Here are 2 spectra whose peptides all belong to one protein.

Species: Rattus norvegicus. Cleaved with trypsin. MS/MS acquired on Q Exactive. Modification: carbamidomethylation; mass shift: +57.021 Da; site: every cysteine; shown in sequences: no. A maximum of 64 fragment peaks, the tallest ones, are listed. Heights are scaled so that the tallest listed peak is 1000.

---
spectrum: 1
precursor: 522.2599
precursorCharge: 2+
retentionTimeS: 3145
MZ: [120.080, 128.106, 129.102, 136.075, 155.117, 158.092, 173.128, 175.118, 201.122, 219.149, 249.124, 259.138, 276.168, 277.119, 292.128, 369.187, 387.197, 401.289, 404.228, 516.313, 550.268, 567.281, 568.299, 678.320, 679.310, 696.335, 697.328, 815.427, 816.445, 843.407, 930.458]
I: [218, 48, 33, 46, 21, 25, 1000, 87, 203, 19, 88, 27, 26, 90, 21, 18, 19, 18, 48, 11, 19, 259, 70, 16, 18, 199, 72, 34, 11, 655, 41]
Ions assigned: y1 +R at 175.118, y2 +T at 276.168, y3 +Q at 404.228, y4 +Y at 567.281, y5 +E at 696.335, y6 +F at 843.407, b2 +TV at 201.122, y1-NH3 at 158.092, y2-NH3 at 259.138, y3-NH3 at 387.197, y4-NH3 at 550.268, y5-H2O at 678.320, y5-NH3 at 679.310, a2 at 173.128, FE-CO internal at 249.124, FE internal at 277.119, YQ internal at 292.128, immonium F at 120.080, immonium Y at 136.075
Peptide: TVFEYQTR (prob. 99%)

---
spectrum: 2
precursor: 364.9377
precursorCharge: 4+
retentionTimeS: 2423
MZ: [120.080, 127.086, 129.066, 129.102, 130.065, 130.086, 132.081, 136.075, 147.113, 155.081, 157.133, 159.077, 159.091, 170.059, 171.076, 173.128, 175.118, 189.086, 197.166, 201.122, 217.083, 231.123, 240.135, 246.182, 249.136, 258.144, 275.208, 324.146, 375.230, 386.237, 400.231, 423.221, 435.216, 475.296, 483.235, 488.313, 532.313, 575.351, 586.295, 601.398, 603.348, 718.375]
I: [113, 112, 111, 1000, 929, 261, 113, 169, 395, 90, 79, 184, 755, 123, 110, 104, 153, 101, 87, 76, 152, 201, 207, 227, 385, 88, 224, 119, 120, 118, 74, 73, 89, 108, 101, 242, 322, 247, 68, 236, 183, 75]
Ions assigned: y1 +K at 147.113, y2 +K at 275.208, y4 +AE at 475.296, y5 +G at 532.313, y6 +A at 603.348, y7 +D at 718.375, y1-H2O at 129.102, y1-NH3 at 130.086, y3-H2O at 386.237, y5-NH3²⁺ at 258.144, b2-NH3 at 249.136, b3-NH3 at 435.216, immonium W at 159.091
Peptide: KHWWTDAGAEKK (prob. 99%)

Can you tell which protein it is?
Collagen alpha-1(III) chain (Col3a1, P13941).

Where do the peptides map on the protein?
KHWWTDAGAEKK (1310-1321), TVFEYQTR (1424-1431).

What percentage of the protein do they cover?
The covered part amounts to 20 of 1463 residues (1%).